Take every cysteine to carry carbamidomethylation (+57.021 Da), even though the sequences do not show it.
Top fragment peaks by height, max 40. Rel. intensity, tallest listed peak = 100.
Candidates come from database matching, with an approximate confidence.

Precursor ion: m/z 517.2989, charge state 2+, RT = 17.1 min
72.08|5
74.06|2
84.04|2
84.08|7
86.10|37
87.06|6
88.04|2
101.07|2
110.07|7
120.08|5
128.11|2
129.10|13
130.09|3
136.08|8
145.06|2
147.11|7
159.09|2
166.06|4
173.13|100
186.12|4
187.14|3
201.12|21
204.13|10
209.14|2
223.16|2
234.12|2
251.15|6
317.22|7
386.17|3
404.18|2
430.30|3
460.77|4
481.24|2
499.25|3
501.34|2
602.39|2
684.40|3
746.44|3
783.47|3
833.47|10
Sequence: SLSGSTALLGK
Confidence in the match: near certain
Elemental formula: C44H80N12O16
Monoisotopic mass: 1032.5815 Da
Error: +1.7 ppm
Intensity explained: 74%
Cleavages seen: 8 of 10
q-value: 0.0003
Order not shown by the fragments: S1-L2, G4-S5
Assignments: a2 (173.13), L/I immonium (86.10), b2 (201.12), y1-H2O (129.10), y2 (204.13), y9 (833.47), y3 (317.22), K-NH3 immonium (84.08), y1 (147.11), y2-H2O (186.12), y1-NH3 (130.09), y8 (746.44), y4 (430.30), int(SG) (145.06), y5 (501.34), y6 (602.39), T immonium (74.06)

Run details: Proteolysis: trypsin. Data were collected with HCD fragmentation on Q Exactive.